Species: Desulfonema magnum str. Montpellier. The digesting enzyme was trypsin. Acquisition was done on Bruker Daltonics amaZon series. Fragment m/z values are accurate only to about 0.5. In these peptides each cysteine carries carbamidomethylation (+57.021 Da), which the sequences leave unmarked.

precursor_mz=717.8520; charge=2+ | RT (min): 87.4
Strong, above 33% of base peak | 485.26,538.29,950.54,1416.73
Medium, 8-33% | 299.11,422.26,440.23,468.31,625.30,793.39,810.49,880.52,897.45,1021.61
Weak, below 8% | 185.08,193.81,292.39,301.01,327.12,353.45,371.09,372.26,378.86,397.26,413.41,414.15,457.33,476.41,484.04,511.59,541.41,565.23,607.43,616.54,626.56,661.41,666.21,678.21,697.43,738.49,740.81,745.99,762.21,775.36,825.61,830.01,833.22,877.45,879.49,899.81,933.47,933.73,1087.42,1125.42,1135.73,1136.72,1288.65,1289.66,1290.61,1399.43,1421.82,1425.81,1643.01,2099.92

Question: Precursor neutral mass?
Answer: 1433.689 Da = 2 × (m/z − 1.00728).

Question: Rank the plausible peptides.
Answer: LADNAPDLSPMYK [99%]

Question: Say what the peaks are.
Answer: 538.29: y4; 625.30: y5; 738.49: y6; 950.54: y8; 1021.61: y9; 511.59: y9^2+; 414.15: b4; 485.26: b5; 697.43: b7; 810.49: b8; 897.45: b9; 1288.65: b12; 607.43: y5-H2O; 933.47: y8-NH3; 397.26: b4-NH3; 468.31: b5-NH3; 793.39: b8-NH3; 879.49: b9-H2O; 880.52: b9-NH3; 457.33: a5; 1289.66: b12 isotope